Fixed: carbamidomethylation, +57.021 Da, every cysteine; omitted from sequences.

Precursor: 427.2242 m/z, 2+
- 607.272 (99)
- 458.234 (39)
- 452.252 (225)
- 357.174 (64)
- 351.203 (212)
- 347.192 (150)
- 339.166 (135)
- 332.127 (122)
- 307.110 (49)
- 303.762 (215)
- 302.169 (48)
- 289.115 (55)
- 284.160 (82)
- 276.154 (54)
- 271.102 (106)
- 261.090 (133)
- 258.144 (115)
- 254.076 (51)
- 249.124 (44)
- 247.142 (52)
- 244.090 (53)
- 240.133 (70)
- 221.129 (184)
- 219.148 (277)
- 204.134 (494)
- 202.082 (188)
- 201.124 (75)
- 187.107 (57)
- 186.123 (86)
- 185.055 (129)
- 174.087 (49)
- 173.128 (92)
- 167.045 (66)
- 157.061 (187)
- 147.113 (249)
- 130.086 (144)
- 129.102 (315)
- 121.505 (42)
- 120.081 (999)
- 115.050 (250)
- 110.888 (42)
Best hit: SNSITFGK (99%)
Modifications: none
Chemical formula: C37H60N10O13
Calculated mass: 852.4341 Da
Matched intensity: 63%
Bonds covered: 6 of 7
From protein: Fatty acyl-CoA reductase (Sgp, Q9VLJ7)
Position in protein: 322-329
Order not shown by the fragments: S1-N2
Matched peaks: 120.08 is immonium F, 129.10 is y1-H2O, 130.09 is y1-NH3, 147.11 is y1, 173.13 is int. SI-CO, 174.09 is a2, 185.06 is b2-NH3, 186.12 is y2-H2O, 187.11 is y2-NH3, 201.12 is int. SI, 202.08 is b2, 204.13 is y2, 221.13 is int. TF-CO, 249.12 is int. TF, 271.10 is b3-H2O, 284.16 is int. SIT-H2O, 289.12 is b3, 302.17 is int. SIT, 351.20 is y3, 452.25 is y4

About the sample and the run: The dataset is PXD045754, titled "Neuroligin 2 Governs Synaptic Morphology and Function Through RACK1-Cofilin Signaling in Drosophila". Sampled organism(s): Drosophila melanogaster. Experimental condition: extract: affinity pull-down. Protein cleavage by trypsin. How were the spectra acquired? On Q Exactive, using HCD.